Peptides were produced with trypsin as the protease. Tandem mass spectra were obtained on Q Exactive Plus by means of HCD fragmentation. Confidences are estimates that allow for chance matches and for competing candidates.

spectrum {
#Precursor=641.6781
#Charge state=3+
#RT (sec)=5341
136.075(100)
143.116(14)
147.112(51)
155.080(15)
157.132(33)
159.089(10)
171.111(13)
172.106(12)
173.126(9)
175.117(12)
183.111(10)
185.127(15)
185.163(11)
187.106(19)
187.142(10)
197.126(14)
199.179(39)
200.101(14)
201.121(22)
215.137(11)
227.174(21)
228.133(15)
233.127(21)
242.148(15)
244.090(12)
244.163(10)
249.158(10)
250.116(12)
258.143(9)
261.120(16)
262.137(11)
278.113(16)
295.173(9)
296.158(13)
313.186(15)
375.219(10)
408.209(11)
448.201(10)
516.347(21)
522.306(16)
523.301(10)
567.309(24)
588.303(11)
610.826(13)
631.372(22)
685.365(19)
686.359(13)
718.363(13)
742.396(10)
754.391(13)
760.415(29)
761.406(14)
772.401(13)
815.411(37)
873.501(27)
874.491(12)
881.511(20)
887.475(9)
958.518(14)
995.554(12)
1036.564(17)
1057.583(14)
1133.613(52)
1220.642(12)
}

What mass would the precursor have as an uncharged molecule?
1922.012 Da, from (m/z − 1.00728) × 3.

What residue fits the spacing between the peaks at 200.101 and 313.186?
The distance between the peaks is 113.085, which fits the residue mass of leucine or isoleucine (L/I), 113.084.

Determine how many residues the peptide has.
16 residues long.

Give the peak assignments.
147.11 y1 +K
516.35 y4 +QIK
631.37 y5 +D
760.42 y6 +E
873.50 y7 +L
1036.56 y8 +Y
1133.61 y9 +P
567.31 y9^2
1220.64 y10 +S
610.83 y10^2
200.10 b2 +QA
313.19 b3 +L
742.40 y6-H2O
295.17 b3-H2O
296.16 b3-NH3
522.31 b5-H2O
685.37 b6-H2O
772.40 b7-H2O
172.11 a2
157.13 int AL-CO
185.13 int AL
199.18 int LI-CO
227.17 int LI
228.13 int IN
233.13 int PY-CO
242.15 int QI
244.09 int DQ
250.12 int NY-CO
261.12 int PY
278.11 int NY
136.08 imm Y

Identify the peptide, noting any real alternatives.
1. QALINYSPYLEDQIKK, probability 0.99

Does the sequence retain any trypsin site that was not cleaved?
Cleavage was missed after K15, for a total of 1.

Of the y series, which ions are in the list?
y1, y4, y5, y6, y7, y8, y9 and y10.

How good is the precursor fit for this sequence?
Theoretical m/z = 641.6789, thus error = -1.3 ppm.